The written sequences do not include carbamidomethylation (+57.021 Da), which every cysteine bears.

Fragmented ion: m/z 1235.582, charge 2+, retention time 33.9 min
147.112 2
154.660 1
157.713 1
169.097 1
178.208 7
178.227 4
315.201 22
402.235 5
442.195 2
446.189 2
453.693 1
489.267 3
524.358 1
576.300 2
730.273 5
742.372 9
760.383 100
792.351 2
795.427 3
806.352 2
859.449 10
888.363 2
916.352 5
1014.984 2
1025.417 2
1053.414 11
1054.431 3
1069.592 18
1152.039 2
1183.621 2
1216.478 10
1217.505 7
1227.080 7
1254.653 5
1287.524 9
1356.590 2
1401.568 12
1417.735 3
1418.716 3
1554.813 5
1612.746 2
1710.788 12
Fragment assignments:
* 147.112 = y1 +K
* 315.201 = y3 +PA
* 402.235 = y4 +S
* 489.267 = y5 +S
* 576.300 = y6 +S
* 760.383 = y8 +PS
* 859.449 = y9 +V
* 1069.592 = y11 +PL
* 1183.621 = y12 +N
* 1254.653 = y13 +A
* 1417.735 = y14 +Y
* 1554.813 = y15 +H
* 1014.984 = y18^2 +CQW
* 169.097 = b2 +PA
* 442.195 = b5 +SGE
* 730.273 = b7 +CQ
* 916.352 = b8 +W
* 1053.414 = b9 +H
* 1216.478 = b10 +Y
* 1287.524 = b11 +A
* 1401.568 = b12 +N
* 806.352 = b14^2 +PL
* 1710.788 = b15 +V
* 742.372 = y8-H2O
* 888.363 = a8
* 1025.417 = a9
* 1227.080 = prec-NH3^2
* 446.189 = internal PSSSS
* 1054.431 = b9 isotope
* 1418.716 = y14 isotope
Best candidate: PASGECQWHYANPLVPSSSSPAK (99%)
Theoretical neutral mass: 2469.1383 Da; Share of listed intensity explained: 89%; Bonds covered: 15 of 22; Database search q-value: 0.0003; Measured neutral mass: 2469.149 Da; Residues the ladder does not order: P1-A2, S3-E5, C6-Q7, P13-L14, P16-S17, P21-A22

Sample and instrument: Experimental condition: run type: standard; material: synthetic tryptic peptide pool. The fragmentation method was HCD, and the measurements were made on Orbitrap Fusion ETD. These are synthetic peptides, not a digest.